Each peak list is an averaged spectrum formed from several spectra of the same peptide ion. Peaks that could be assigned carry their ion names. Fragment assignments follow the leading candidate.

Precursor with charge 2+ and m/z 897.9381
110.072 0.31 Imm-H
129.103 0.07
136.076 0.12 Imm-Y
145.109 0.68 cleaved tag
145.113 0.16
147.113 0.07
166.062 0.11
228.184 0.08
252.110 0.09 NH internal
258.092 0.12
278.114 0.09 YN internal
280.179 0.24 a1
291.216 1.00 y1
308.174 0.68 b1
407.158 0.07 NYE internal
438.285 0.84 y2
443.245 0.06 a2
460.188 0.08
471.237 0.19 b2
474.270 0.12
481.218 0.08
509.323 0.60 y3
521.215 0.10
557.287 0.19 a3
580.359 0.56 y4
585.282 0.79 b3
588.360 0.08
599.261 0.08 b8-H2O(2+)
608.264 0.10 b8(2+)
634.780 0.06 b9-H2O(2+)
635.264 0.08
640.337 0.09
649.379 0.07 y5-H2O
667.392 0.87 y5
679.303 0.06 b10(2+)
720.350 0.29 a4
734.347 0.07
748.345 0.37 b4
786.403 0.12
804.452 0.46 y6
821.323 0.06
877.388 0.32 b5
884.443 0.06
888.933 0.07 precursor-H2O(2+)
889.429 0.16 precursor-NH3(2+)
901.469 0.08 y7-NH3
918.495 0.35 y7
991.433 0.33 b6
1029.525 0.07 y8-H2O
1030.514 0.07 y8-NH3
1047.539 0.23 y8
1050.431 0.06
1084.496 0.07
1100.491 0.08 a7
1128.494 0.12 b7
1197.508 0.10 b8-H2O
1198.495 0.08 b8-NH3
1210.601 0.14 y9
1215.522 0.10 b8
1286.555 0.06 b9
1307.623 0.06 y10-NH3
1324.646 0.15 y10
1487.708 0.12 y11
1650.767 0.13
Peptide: (itraq4)-YYNYENHSAAFK(itraq4)
Certainty: confident, 99%
Molecular formula: C78[13C]6H115N19[15N]2O23; Calculated mass: 1793.8617 Da; Intensity explained: 86%; Residues the ladder does not order: none

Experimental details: In terms of species, the sample is from Plasmodium falciparum. Peptide fragmentation: HCD.